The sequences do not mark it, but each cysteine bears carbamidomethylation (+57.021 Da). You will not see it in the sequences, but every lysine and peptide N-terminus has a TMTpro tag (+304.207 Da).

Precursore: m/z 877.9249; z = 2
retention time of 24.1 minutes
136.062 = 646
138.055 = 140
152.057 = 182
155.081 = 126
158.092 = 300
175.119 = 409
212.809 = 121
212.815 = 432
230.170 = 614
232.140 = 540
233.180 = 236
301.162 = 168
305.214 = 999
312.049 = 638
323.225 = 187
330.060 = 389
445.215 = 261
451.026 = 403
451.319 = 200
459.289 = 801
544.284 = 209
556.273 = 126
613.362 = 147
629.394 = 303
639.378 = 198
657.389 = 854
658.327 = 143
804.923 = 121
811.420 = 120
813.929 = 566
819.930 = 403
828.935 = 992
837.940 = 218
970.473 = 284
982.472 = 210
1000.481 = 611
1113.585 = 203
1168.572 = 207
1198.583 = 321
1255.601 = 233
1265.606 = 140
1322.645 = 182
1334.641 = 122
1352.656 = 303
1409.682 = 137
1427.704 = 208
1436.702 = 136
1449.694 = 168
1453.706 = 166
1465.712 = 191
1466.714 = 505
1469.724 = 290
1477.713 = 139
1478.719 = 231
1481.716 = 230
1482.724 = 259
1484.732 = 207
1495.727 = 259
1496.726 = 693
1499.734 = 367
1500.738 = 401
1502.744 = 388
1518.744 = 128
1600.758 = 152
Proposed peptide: PGPTPSGTNVGSS[+79.9663]GR
Chance of being right: 90%
Next best: PGPTPSGTNVGS[+79.9663]SGR (confidence 5%)
Too few site-determining ions to place the modification firmly.
Elemental formula: C63[13C]7H117N20[15N]2O28P | Theoretical neutral mass: 1753.8321 Da | Intensity explained: 38% | Bonds covered: 5 of 14 | Species: Mus musculus | Precursor neutral mass: 1753.835 Da
Fragment ions, taking the likeliest candidate: 175.12 y1, 232.14 y2, 459.29 b2, 657.39 b4, 1113.59 b9, 158.09 y1-NH3, 301.16 y3-H3PO4, 445.22 y5-H3PO4, 544.28 y6-H3PO4, 658.33 y7-H3PO4, 1000.48 y11-H3PO4, 1198.58 y13-H3PO4, 1255.60 y14-H3PO4, 639.38 b4-H2O, 629.39 a4, 828.94 p-H3PO4^2+, 556.27 internal PSGTNV, 305.21 tag ion

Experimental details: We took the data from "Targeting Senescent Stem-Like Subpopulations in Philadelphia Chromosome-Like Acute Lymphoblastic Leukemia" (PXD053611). Source species: Mus musculus. Cells were lysed, digested, desalted and labelled with TMT16, then pooled. The pool was separated by high-pH HPLC into 40 fractions concatenated to 20. Phosphopeptides were enriched with TiO2 and analysed on a Q Exactive HF. The sample: run type: fraction series; material: leukemia cells from xenograft; health: CRLF2-rearranged Ph-like B-cell acute lymphoblastic leukemia; treatment: ruxolitinib in vivo; extract: TiO2 phosphopeptide enrichment; mixed channels: ruxolitinib 0, 3, 7, 28, 56 days in two xenograft models; fraction: 2. Protease used: trypsin. The spectra come from Q Exactive HF, and fragmentation was by HCD.